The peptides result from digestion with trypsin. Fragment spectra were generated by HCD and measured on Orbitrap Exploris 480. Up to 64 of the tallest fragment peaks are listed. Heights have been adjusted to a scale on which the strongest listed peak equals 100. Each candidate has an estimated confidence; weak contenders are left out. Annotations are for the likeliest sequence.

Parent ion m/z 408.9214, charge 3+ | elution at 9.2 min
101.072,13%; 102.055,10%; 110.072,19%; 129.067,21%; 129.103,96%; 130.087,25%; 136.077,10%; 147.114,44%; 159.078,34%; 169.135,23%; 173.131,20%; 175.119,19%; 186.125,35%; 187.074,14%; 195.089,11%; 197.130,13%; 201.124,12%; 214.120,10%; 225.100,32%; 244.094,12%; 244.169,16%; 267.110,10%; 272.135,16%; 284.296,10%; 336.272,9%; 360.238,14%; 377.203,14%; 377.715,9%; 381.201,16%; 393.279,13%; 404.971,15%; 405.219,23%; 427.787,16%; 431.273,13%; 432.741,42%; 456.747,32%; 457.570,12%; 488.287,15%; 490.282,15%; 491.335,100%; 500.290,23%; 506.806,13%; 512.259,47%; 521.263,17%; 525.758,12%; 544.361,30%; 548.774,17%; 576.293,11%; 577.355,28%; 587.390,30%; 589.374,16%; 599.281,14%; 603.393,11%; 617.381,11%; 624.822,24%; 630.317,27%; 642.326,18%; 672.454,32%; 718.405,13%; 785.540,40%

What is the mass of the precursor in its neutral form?
1223.742 Da, obtained as 3 × (m/z − 1.00728).

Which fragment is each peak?
147.114 y1 +K
431.273 y3 +QR
544.361 y4 +I
672.454 y5 +K
785.540 y6 +L
393.279 y6^2
491.335 y8^2 +PV
577.355 y10^2 +GD
129.067 b2 +AG
244.094 b3 +D
129.103 y1-H2O
130.087 y1-NH3
101.072 a2

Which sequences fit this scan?
#1 AGDPVLKIQRK (prob. 0.99)